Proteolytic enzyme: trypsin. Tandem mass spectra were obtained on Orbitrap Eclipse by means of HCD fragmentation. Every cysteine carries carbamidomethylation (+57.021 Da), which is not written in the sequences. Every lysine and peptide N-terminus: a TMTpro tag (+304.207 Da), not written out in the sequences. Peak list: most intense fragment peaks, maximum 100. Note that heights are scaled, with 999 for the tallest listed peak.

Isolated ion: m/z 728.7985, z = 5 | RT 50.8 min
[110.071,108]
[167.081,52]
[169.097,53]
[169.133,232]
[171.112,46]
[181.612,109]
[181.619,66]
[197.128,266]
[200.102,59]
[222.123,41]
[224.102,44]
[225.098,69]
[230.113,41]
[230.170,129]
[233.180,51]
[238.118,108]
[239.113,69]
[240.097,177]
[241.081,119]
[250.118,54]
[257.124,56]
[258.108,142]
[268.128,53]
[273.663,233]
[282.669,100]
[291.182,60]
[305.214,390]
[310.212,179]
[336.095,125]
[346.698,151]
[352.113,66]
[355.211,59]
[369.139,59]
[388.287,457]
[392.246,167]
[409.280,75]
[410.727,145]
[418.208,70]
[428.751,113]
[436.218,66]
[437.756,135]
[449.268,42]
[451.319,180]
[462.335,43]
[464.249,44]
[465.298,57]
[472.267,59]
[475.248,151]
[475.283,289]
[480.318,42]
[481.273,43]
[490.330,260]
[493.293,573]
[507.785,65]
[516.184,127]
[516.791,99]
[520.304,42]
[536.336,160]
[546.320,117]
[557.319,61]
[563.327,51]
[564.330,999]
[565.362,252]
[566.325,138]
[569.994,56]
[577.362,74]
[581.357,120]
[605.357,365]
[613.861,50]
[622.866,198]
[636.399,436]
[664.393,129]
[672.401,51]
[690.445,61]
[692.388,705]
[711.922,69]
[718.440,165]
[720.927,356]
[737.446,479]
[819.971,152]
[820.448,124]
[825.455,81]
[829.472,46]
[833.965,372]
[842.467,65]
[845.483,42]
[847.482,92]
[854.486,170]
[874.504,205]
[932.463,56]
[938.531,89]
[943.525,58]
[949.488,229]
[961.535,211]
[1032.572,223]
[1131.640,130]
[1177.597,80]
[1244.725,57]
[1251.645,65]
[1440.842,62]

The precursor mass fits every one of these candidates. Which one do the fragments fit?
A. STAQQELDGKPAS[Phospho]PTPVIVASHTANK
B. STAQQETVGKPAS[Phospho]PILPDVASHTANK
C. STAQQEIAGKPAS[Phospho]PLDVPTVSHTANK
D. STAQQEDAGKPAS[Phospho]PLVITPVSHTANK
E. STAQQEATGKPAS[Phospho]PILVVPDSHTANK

It is A, STAQQELDGKPAS[Phospho]PTPVIVASHTANK.

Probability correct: 90%
Other possibilities: STAQQELDGKPASPT[Phospho]PVIVASHTANK (prob. 10%)
Fragment matches for the leading candidate:
451.32  y1
565.36  y2
636.40  y3
737.45  y4
874.50  y5
437.76  y5++
961.54  y6
481.27  y6++
1032.57  y7
516.79  y7++
1131.64  y8
566.33  y8++
1244.73  y9
622.87  y9++
672.40  y10++
1440.84  y11
720.93  y11++
819.97  y13++
392.25  b1
493.29  b2
564.33  b3
692.39  b4
820.45  b5
949.49  b6
1177.60  b8
833.97  b10++
428.75  y5-H2O++
943.53  y6-H2O
472.27  y6-H2O++
507.79  y7-H2O++
557.32  y8-H2O++
613.86  y9-H2O++
711.92  y11-H2O++
854.49  y14-H3PO4++
938.53  y16-H3PO4++
475.28  b2-H2O
546.32  b3-H2O
932.46  b6-NH3
825.46  b10-NH3++
465.30  a2
536.34  a3
664.39  a4
169.10  PA internal
169.13  PV-CO internal
171.11  VA internal
197.13  PV internal
200.10  AQ internal
225.10  SH internal
230.11  QE-CO internal
239.11  HT internal
240.10  QE-H2O internal
257.12  QQ internal
258.11  QE internal
310.21  PVI internal
336.10  PAS[Phospho] internal
409.28  PVIV internal
462.34  GK-CO internal
480.32  PVIVA internal
490.33  GK internal
605.36  DGK internal
718.44  LDGK internal
110.07  H immonium
305.21  tag ion